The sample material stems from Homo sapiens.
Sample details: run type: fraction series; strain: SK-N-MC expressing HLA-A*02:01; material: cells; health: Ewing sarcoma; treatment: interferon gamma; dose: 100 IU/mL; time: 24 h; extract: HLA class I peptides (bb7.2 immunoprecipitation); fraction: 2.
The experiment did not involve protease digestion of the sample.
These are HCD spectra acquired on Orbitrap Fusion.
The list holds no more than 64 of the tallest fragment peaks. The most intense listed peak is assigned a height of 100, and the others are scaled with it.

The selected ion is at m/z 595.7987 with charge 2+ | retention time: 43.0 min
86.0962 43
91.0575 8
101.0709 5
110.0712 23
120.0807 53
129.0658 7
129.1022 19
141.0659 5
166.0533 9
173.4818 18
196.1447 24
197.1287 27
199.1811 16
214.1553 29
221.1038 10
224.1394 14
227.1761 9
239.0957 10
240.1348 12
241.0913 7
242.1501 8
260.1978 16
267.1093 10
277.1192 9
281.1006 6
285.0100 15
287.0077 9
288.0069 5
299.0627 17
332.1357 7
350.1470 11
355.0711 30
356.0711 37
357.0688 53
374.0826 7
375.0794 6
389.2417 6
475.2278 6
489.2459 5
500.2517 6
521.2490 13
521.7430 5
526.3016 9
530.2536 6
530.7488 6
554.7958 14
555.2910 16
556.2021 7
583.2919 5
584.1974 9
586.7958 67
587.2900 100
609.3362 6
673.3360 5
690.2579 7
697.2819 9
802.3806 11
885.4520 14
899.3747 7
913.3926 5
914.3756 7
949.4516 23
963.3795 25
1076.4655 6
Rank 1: QLFEM[Oxidation]HEKL
ID confidence: almost certain
Not ruled out: none close
Molecular formula: C53H83N13O16S | Bonds covered: 7 of 8 | From protein: Telomere-associated protein RIF1 (RIF1, Q5UIP0) | Position in protein: 2440-2448 | Species: Homo sapiens
Fragment annotation:
y2	260.1978
y3	389.2417
y4	526.3016
y5	673.3360
y6	802.3806
y7	949.4516
y7 2+	475.2278
b2	242.1501
b8 2+	530.2536
y5-CH4SO	609.3362
y7-CH4SO	885.4520
b2-H2O	224.1394
b4-H2O	500.2517
b7-H2O	913.3926
b7-NH3	914.3756
b8-H2O 2+	521.2490
b8-NH3 2+	521.7430
a1	101.0709
a2	214.1553
precursor-H2O 2+	586.7958
precursor-NH3 2+	587.2900
internal-HE	267.1093
internal-FE	277.1192
imm L/I	86.0962
imm H	110.0712
imm F	120.0807